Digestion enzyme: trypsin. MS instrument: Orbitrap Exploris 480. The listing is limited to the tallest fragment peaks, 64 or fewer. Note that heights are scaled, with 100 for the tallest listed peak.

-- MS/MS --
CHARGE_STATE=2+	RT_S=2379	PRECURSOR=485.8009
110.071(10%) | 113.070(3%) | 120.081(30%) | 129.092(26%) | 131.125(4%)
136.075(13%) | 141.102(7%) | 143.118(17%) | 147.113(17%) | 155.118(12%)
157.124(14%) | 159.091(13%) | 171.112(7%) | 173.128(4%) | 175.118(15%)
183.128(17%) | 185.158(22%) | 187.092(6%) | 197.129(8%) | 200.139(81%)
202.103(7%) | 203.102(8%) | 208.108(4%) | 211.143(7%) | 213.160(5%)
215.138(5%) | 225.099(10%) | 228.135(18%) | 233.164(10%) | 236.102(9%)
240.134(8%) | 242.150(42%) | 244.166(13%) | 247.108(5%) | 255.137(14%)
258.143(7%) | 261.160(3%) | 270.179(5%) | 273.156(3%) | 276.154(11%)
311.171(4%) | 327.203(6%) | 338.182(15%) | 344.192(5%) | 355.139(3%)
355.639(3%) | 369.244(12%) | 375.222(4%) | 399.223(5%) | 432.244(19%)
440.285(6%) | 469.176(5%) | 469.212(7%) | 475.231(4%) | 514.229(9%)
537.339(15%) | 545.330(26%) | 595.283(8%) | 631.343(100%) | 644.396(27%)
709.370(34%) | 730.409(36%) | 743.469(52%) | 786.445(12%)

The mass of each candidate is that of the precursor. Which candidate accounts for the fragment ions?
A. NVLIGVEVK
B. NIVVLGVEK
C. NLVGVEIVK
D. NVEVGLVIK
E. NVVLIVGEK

NIVVLGVEK, option B. Matching b and y ions: 5 for A, 9 for B, 5 for C, 1 for D and 4 for E.

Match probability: 0.99
Annotated peaks:
a2: 200.139
y7: 743.469
y6: 644.396
y5: 545.330
y4: 432.244
b2: 228.135
y1: 147.113
y2: 276.154
y2-18: 258.143
b3: 327.203
int. LGVE: 399.223
int. VLG: 270.179
y3: 375.222